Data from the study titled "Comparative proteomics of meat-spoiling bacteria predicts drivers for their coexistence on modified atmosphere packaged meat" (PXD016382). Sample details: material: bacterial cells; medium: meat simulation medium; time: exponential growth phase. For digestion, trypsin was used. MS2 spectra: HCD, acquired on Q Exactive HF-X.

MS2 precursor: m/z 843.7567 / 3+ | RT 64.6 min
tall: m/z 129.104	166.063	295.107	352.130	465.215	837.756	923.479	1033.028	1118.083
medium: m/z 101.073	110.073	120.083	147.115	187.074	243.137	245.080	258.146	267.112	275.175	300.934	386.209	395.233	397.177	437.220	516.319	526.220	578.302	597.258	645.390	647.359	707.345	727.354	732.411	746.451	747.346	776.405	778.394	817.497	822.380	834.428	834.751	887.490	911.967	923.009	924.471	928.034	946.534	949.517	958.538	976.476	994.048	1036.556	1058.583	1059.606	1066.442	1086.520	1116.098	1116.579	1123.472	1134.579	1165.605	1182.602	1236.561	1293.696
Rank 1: (fo)-HEGILEDEDGIKELFMELQQK (confidence 0.80)
Peak assignments:
ion	m/z
y1+	147.12
y2+	275.18
y4+	516.32
y6+	776.41
y7+	923.48
y8+	1036.56
y9+	1165.61
y10+	1293.70
y10++	647.36
y12++	732.41
y15++	911.97
y16++	976.48
y17++	1033.03
y19++	1118.08
y20++	1182.60
b1+	166.06
b2+	295.11
b3+	352.13
b4+	465.22
b5+	578.30
b6+	707.35
b7+	822.38
b9+	1066.44
b10+	1123.47
b11+	1236.56
b13++	747.35
y1-H2O+	129.10
y2-NH3+	258.15
y3-NH3+	386.21
a2+	267.11
a4+	437.22
prec-H2O+++	837.76
EG internal	187.07
LE internal	243.14
ED internal	245.08
imm Q	101.07
imm H	110.07
imm F	120.08